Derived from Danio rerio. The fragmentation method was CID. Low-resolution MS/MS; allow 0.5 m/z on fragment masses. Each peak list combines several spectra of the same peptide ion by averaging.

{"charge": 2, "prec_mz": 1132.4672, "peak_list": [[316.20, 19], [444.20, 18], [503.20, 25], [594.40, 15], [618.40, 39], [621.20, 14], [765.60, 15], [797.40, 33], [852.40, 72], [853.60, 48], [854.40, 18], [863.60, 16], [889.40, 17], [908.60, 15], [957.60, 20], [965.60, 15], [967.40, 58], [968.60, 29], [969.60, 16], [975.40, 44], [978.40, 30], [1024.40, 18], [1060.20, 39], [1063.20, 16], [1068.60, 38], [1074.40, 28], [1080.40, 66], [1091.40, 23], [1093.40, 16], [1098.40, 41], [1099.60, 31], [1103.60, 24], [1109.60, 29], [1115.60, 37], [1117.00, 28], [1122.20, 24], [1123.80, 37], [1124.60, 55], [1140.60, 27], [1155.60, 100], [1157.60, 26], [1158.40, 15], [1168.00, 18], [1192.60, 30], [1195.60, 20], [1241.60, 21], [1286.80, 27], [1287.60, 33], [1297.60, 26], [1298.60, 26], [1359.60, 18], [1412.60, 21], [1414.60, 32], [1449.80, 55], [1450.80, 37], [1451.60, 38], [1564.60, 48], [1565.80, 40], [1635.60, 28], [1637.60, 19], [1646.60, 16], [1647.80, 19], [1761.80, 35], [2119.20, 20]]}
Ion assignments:
503.20 → y4+
618.40 → y5+ +D
765.60 → y6+ +F
852.40 → y7+ +S
967.40 → y8+ +D
1098.40 → y9+ +M
1155.60 → y10+ +G
1286.80 → y11+ +M
1449.80 → y12+ +Y
1564.60 → y13+ +D
1635.60 → y14+ +A
975.40 → y17++ +QGQ
316.20 → b2+ +WE
444.20 → b3+ +Q
978.40 → b8+
1109.60 → b9+ +M
1297.60 → b11+ +GM
1412.60 → b12+ +D
1646.60 → b14+ +SF
1761.80 → b15+ +D
797.40 → b7-H2O+
1091.40 → b9-H2O+
1123.80 → p-H2O++
853.60 → y7+ 13C
968.60 → y8+ 13C
1099.60 → y9+ 13C
1298.60 → b11+ 13C
1450.80 → y12+ 13C
Putative IDs:
* WEQGQADYMGMDSFDNIEK | 0.99
Mods: none
Elemental formula: C97H138N24O35S2
Share of listed intensity explained: 53%
Bonds covered: 13 of 18
Order not fixed by the main ion series: W1-E2, G4-Q5, N16-K19